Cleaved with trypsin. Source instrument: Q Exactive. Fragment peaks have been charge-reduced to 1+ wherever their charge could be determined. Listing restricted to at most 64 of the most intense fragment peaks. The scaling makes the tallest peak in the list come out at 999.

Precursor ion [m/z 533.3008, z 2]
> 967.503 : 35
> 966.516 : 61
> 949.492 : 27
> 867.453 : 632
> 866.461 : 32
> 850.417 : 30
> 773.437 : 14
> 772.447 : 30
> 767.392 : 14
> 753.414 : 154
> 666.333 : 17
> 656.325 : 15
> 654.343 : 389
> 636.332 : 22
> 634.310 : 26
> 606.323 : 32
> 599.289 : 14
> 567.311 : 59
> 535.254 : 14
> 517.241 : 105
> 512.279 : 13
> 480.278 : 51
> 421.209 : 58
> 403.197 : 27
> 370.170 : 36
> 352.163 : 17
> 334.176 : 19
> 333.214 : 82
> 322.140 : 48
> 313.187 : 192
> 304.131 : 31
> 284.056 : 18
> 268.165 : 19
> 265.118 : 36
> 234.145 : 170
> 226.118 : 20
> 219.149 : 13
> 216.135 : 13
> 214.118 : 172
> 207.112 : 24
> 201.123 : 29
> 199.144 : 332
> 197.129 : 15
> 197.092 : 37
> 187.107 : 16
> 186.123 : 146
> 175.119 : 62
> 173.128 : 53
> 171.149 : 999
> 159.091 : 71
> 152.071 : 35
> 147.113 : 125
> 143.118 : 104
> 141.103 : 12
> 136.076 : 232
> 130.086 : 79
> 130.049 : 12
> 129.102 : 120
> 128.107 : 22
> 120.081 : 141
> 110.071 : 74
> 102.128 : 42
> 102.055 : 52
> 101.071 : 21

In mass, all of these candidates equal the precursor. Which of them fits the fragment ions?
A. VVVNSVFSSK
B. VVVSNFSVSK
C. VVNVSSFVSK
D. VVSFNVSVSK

Chosen: C (VVNVSSFVSK). In terms of matched b and y ions, the counts are 7 for A, 7 for B, 11 for C and 6 for D.

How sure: 0.99
Peaks accounted for: 171.15 (a2+), 867.45 (y8+), 654.34 (y6+), 199.14 (b2+), 313.19 (b3+), 214.12 (VN internal), 234.15 (y2+), 753.41 (y7+), 186.12 (VN-CO internal), 120.08 (Imm-F), 147.11 (y1+), 129.10 (y1-H2O+), 333.21 (y3+), 130.09 (y1-NH3+), 966.52 (y9+), 567.31 (y5+), 421.21 (VSSF internal), 480.28 (y4+), 322.14 (SSF internal), 304.13 (SSF-H2O internal), 850.42 (y8-NH3+), 949.49 (y9-NH3+), 636.33 (y6-H2O+), 334.18 (SFV internal), 187.11 (VS internal), 216.14 (y2-H2O+)